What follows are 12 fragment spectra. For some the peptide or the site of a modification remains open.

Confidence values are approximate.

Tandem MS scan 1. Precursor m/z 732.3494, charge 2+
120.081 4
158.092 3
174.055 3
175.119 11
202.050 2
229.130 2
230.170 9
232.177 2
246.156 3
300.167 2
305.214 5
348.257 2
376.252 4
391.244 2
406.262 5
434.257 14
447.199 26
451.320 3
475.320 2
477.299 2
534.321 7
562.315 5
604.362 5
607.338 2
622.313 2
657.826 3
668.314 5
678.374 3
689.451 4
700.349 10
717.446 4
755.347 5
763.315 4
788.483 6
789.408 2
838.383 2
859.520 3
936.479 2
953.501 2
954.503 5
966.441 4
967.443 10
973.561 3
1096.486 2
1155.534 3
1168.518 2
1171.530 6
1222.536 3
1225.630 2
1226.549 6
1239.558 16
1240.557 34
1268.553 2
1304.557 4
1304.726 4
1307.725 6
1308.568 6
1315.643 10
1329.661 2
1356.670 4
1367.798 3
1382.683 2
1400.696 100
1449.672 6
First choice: (+304.21)-EQM(+15.99)SGFW(+31.99)AR (90%)
Measured neutral mass: 1462.684 Da
Order not shown by the fragments: G5-W7
Fragment ions:
  120.08 imm(F)
  158.09 y1-NH3
  175.12 y1
  229.13 y2-NH3
  246.16 y2
  305.21 cleaved tag
  406.26 a1
  434.26 b1
  447.20 y3-NH3
  534.32 a2
  562.32 b2
  668.31 y5
  700.35 p-CH4SO++
  755.35 y6
  789.41 b5-CH4SO
  838.38 y7-CH4SO
  936.48 b6-CH4SO
  966.44 y8-CH4SO

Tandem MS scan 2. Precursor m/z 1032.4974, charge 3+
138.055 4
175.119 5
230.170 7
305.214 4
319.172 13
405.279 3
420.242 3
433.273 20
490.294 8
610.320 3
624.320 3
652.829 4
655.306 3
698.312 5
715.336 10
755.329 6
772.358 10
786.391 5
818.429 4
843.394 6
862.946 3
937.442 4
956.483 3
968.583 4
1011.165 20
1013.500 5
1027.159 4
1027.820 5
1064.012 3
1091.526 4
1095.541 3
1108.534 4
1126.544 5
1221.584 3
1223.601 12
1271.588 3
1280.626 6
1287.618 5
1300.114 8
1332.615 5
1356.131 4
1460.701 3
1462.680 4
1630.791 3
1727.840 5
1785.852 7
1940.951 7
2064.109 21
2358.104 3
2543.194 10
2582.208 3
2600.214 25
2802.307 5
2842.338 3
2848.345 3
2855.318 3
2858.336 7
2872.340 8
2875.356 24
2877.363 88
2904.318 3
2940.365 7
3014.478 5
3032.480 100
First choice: (+304.21)-QGPSGSSGERGPP(+15.99)GPM(+15.99)GPP(+15.99)GLAGPP(+15.99)GESGR (45%); (+304.21)-QGPSGSSGERGPP(+15.99)GP(+15.99)MGPP(+15.99)GLAGPP(+15.99)GESGR (20%)
Measured neutral mass: 3094.470 Da
Fragment ions, taking the likeliest candidate:
  175.12 y1
  305.21 cleaved tag
  319.17 y3
  405.28 a1
  433.27 b1
  490.29 b2
  624.32 b10++
  652.83 b11++
  698.31 y7-NH3
  715.34 y7
  755.33 y8-NH3
  772.36 y8
  786.39 b14++
  818.43 b6
  843.39 y9
  956.48 y10
  1011.17 p-CH4SO+++
  1013.50 y11
  1091.53 b9
  1108.53 y12-H2O
  1126.54 y12
  1223.60 y13
  1280.63 y14
  1287.62 b11-NH3
  1630.79 y18-CH4SO
  1727.84 y19-CH4SO
  1940.95 y21-CH4SO
  2358.10 y26-CH4SO
  2904.32 b29-NH3

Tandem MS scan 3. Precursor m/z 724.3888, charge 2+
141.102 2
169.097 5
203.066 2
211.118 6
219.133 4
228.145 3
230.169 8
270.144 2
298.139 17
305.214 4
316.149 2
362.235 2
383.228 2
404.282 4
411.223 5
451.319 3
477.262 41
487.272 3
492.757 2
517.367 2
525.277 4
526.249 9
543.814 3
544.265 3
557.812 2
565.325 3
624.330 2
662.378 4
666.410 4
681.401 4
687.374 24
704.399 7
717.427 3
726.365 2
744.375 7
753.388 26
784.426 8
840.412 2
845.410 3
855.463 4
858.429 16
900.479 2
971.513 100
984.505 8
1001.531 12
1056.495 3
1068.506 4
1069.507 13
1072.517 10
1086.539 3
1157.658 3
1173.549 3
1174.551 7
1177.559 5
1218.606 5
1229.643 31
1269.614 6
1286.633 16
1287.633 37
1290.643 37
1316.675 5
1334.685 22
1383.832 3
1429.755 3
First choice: (+304.21)-GDARPAEIDSL (99%)
Measured neutral mass: 1446.763 Da
Order not shown by the fragments: P5-E7
Fragment ions:
  141.10 int PA-CO
  169.10 int PA
  203.07 int DS
  219.13 y2
  228.15 int AR
  298.14 int PAE
  305.21 cleaved tag
  316.15 y3-H2O
  362.24 b1
  411.22 int PAEI
  477.26 b2
  492.76 b7-NH3++
  526.25 int PAEID
  557.81 b8++
  687.37 b4-NH3
  704.40 b4
  726.37 y7-H2O
  744.38 y7
  784.43 b5-NH3
  855.46 b6-NH3
  900.48 y8
  971.51 y9
  984.51 b7-NH3
  1001.53 b7
  1069.51 y10-NH3
  1086.54 y10
  1229.64 b9
  1316.68 b10

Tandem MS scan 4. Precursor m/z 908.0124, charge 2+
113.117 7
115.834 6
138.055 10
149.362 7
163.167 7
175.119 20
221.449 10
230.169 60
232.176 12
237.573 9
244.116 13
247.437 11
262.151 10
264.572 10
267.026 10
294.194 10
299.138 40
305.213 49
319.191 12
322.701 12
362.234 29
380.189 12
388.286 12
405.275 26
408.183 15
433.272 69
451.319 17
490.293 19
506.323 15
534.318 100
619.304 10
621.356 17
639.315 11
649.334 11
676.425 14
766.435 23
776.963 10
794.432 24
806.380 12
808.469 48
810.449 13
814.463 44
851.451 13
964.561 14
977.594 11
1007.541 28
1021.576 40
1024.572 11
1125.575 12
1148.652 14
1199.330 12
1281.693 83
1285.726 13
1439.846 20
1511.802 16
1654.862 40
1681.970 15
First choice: (+304.21)-GATPYGGVK(+304.21)LED (99%)
Measured neutral mass: 1814.010 Da
Order not shown by the fragments: P4-Y5, G7-V8
Fragment ions:
  305.21 cleaved tag
  362.23 b1
  405.28 a2
  433.27 b2
  506.32 a3
  534.32 b3
  766.44 a5
  776.96 b10++
  794.43 b5
  808.47 y4
  851.45 b6
  964.56 y6
  1007.54 b8
  1021.58 y7
  1281.69 y9
  1439.85 b9
  1681.97 b11

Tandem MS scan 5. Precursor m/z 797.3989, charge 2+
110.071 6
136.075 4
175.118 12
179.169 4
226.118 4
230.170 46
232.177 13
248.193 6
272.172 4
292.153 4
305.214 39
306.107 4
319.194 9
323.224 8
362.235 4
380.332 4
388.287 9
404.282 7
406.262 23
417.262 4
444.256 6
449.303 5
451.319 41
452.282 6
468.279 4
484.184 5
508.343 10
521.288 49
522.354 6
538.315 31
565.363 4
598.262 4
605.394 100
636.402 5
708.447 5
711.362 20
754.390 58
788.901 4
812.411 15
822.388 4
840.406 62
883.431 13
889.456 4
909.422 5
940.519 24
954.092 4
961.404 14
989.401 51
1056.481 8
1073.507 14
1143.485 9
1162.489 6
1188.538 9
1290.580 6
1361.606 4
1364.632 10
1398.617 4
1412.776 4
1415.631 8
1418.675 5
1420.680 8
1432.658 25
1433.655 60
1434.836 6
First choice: [+304.2071]-TDW[+3.9949]EC[+45.9877]PGK[+304.2071] (40%)
Measured neutral mass: 1592.783 Da
Fragment ions:
  305.21 cleaved tag
  306.11 int DW[+3.9949]
  406.26 b1
  451.32 y1
  508.34 y2
  521.29 b2
  605.39 y3
  711.36 b3
  754.39 y4
  812.41 a4
  822.39 b4-H2O
  840.41 b4
  883.43 y5
  961.40 a5
  989.40 b5
  1056.48 y6-NH3
  1073.51 y6
  1143.49 b7
  1188.54 y7

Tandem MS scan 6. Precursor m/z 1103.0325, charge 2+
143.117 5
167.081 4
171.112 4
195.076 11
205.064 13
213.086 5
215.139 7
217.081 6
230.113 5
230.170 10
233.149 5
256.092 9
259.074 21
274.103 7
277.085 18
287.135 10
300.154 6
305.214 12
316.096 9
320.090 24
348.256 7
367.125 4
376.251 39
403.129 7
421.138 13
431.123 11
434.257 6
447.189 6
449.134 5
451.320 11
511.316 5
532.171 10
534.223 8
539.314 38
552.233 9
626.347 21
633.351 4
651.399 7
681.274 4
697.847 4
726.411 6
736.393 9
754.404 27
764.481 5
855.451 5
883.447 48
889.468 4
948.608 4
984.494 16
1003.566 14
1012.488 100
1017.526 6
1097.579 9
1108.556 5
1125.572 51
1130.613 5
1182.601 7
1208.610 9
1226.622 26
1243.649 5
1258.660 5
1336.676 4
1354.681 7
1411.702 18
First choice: (+304.21)-AYSQEEITQGLEM(+15.99)GDTL (99%)
Measured neutral mass: 2204.050 Da
Order not shown by the fragments: M13-D15, T16-L17
Fragment ions:
  143.12 int GL-CO
  171.11 int GL
  205.06 int M(+15.99)G
  215.14 y2-H2O
  217.08 int DT
  230.11 int TQ
  233.15 y2
  256.09 int GDT-H2O
  259.07 int EM(+15.99)-H2O
  274.10 int GDT
  277.09 int EM(+15.99)
  287.14 int TQG
  300.15 int GLE
  305.21 cleaved tag
  320.09 int M(+15.99)GD
  348.26 a1
  376.25 b1
  421.14 int M(+15.99)GDT
  447.19 int GLEM(+15.99)
  449.13 int EM(+15.99)GD
  511.32 a2
  534.22 y5-H2O
  539.31 b2
  552.23 y5
  626.35 b3
  681.27 y6
  726.41 a4
  736.39 b4-H2O
  754.40 b4
  855.45 a5
  883.45 b5
  984.49 a6
  1012.49 b6
  1097.58 a7
  1108.56 b7-NH3
  1125.57 b7
  1208.61 b8-H2O
  1226.62 b8
  1336.68 b9-H2O
  1354.68 b9
  1411.70 b10

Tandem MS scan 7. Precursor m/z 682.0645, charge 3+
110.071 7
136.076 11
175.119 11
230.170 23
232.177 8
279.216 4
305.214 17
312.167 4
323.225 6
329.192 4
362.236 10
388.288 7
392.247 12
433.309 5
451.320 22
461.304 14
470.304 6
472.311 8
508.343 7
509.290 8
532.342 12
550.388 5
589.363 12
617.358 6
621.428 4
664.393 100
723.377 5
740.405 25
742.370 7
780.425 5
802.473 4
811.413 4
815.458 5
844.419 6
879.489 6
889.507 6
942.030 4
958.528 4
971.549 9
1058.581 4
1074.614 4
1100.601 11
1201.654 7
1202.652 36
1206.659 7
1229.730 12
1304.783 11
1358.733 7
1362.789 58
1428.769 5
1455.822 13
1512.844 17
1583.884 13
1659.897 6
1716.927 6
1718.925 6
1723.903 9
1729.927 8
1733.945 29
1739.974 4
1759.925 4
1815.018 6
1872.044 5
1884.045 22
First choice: (+304.21)-GVAGPEGK(+304.21)P(+15.99)GLQGPR (70%)
Measured neutral mass: 2043.172 Da
Fragment ions:
  175.12 y1
  305.21 cleaved tag
  312.17 y3-NH3
  329.19 y3
  362.24 b1
  433.31 a2
  461.30 b2
  532.34 b3
  589.36 b4
  723.38 y7-NH3
  740.41 y7
  815.46 b6
  1229.73 y9
  1304.78 b8
  1455.82 y11
  1512.84 y12
  1583.88 y13

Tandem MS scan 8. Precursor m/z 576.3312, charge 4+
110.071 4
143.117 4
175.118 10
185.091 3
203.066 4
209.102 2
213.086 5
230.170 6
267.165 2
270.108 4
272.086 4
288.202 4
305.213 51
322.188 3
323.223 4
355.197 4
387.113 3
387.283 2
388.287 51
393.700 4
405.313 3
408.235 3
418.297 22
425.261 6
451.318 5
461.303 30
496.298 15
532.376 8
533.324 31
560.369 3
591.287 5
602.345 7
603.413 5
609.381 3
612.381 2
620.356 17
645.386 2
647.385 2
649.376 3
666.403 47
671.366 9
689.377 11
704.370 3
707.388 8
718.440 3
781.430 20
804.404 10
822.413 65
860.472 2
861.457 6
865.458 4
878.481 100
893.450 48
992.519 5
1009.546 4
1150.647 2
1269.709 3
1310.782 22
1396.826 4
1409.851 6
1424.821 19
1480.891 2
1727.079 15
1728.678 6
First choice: (+304.21)-IDSSDAVK(+304.21)PDGIAHIR (99%)
Measured neutral mass: 2301.296 Da
Order not shown by the fragments: none
Fragment ions:
  110.07 imm(H)
  175.12 y1
  185.09 int PD-CO
  203.07 int DS
  209.10 int AH
  213.09 int PD
  270.11 int PDG
  288.20 y2
  305.21 cleaved tag
  322.19 int IAH
  408.24 y3-NH3
  418.30 b1
  425.26 y3
  496.30 y4
  532.38 int VK(+304.21)
  533.32 b2
  591.29 int PDGIAH
  602.35 b3-H2O
  603.41 int AVK(+304.21)
  609.38 y5
  620.36 b3
  645.39 int K(+304.21)PD
  647.39 y9-NH3++
  649.38 y6-NH3
  666.40 y6
  689.38 b4-H2O
  707.39 b4
  718.44 int DAVK(+304.21)
  781.43 y7
  804.40 b5-H2O
  822.41 b5
  860.47 y8-H2O
  861.46 y8-NH3
  865.46 a6
  878.48 y8
  893.45 b6
  992.52 b7
  1310.78 y9
  1396.83 a8
  1409.85 y10
  1424.82 b8
  1480.89 y11

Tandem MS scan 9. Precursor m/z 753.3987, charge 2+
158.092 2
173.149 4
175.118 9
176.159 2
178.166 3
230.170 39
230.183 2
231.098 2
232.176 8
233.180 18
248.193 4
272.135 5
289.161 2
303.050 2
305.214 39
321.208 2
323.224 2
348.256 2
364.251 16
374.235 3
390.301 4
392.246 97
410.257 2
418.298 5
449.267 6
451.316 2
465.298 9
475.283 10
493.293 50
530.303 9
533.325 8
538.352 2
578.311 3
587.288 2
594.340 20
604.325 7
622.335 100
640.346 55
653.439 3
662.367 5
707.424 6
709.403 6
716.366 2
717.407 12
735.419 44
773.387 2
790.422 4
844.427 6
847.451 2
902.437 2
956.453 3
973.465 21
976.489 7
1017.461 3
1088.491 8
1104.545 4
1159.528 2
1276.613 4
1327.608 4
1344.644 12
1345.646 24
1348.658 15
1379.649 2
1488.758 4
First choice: (+304.21)-LDEQGEQLNR (90%)
Measured neutral mass: 1504.783 Da
Order not shown by the fragments: none
Fragment ions:
  158.09 y1-NH3
  175.12 y1
  272.14 y2-NH3
  289.16 y2
  305.21 cleaved tag
  390.30 a1
  418.30 b1
  530.30 y4
  533.33 b2
  662.37 b3
  716.37 y6
  790.42 b4
  844.43 y7
  847.45 b5
  973.47 y8
  976.49 b6
  1088.49 y9
  1104.55 b7

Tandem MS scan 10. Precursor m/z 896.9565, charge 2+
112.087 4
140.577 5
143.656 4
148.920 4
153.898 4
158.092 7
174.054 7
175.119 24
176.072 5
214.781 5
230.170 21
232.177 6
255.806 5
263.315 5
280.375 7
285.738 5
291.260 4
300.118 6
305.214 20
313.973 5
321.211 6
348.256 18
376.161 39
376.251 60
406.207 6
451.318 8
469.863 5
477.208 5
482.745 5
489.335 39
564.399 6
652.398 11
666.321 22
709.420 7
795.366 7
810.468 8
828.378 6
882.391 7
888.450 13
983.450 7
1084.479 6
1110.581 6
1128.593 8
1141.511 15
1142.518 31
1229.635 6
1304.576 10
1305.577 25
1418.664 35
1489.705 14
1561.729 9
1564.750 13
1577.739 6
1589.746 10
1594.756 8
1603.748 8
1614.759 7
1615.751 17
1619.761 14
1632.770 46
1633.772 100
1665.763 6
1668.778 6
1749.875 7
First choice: (+304.21)-ALYGTTSETATW(+31.99)R (90%)
Measured neutral mass: 1791.898 Da
Order not shown by the fragments: T9-W12
Fragment ions:
  112.09 imm(R-NH3)
  158.09 y1-NH3
  175.12 y1
  305.21 cleaved tag
  348.26 a1
  376.16 y2-NH3
  376.25 b1
  477.21 y3-NH3
  489.34 b2
  652.40 b3
  666.32 y5
  709.42 b4
  795.37 y6
  810.47 b5
  882.39 y7
  888.45 p-NH3++
  983.45 y8
  1141.51 y10
  1304.58 y11

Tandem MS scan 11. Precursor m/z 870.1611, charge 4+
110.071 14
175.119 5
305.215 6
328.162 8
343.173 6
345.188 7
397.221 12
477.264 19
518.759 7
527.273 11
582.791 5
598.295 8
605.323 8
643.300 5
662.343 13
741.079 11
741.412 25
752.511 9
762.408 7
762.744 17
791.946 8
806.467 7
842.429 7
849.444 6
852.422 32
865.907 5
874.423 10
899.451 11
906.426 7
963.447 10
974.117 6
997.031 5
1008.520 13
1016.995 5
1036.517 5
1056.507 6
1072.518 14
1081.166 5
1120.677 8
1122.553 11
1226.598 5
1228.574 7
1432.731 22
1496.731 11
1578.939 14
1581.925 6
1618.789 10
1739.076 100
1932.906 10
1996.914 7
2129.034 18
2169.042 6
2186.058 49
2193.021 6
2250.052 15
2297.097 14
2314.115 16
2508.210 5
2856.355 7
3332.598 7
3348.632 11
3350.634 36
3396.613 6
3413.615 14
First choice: (+304.21)-GDQGPM(+15.99)GHQGPVGQEGEP(+15.99)GRPGSP(+15.99)GLP(+15.99)GMP(+15.99)GR (10%); (+304.21)-GDQGPM(+15.99)GHQGPVGQEGEPGRP(+15.99)GSP(+15.99)GLP(+15.99)GMP(+15.99)GR (10%); (+304.21)-GDQGPM(+15.99)GHQGPVGQEGEP(+15.99)GRP(+15.99)GSP(+15.99)GLPGMP(+15.99)GR (5%); (+304.21)-GDQGPM(+15.99)GHQGPVGQEGEP(+15.99)GRP(+15.99)GSPGLP(+15.99)GMP(+15.99)GR (5%)
Measured neutral mass: 3476.615 Da
Fragment ions, taking the likeliest candidate:
  110.07 imm(H)
  175.12 y1
  305.22 cleaved tag
  328.16 y3-NH3
  345.19 y3
  477.26 b2
  605.32 b3
  643.30 b10++
  662.34 b4
  842.43 b6-CH4SO
  865.91 p-NH3++++
  899.45 b7-CH4SO
  906.43 b6
  963.45 b7
  1036.52 b8-CH4SO
  1228.57 b9
  1496.73 y15
  1996.91 y20
  2193.02 y22
  2250.05 y23

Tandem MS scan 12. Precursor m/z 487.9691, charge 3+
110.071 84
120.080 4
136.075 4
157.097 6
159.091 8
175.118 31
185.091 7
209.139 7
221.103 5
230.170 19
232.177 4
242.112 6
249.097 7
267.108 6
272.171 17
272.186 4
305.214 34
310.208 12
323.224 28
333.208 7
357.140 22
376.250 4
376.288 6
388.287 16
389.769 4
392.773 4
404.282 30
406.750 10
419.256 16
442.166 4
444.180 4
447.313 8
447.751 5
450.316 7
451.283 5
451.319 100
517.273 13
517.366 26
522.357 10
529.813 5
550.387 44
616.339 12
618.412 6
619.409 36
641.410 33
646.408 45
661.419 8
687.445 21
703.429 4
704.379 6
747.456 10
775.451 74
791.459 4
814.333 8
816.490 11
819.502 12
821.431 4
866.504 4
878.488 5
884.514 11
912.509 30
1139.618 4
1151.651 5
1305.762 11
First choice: (+304.21)-VLQ(+0.98)EHVK(+304.21) (99%)
Measured neutral mass: 1460.885 Da
Order not shown by the fragments: none
Fragment ions:
  110.07 imm(H)
  249.10 int EH-H2O
  267.11 int EH
  305.21 cleaved tag
  376.29 a1
  404.28 b1
  447.75 b5-H2O++
  451.32 y1
  517.37 b2
  529.81 y6++
  550.39 y2
  618.41 a3
  646.41 b3
  687.45 y3
  747.46 a4
  775.45 b4
  816.49 y4
  884.51 a5
  912.51 b5

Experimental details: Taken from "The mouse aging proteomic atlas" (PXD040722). Species sampled: Mus musculus. Tissue pulverised in liquid nitrogen; whole-tissue lysate in Laemmli buffer or low-soluble fraction after SDS/water washes; S-Trap trypsin digestion, TMT16plex labelling, high-pH RP fractionation; nano-LC C18 on Orbitrap Fusion Lumos, positive DDA. Digested with trypsin. Acquired on Orbitrap Fusion Lumos.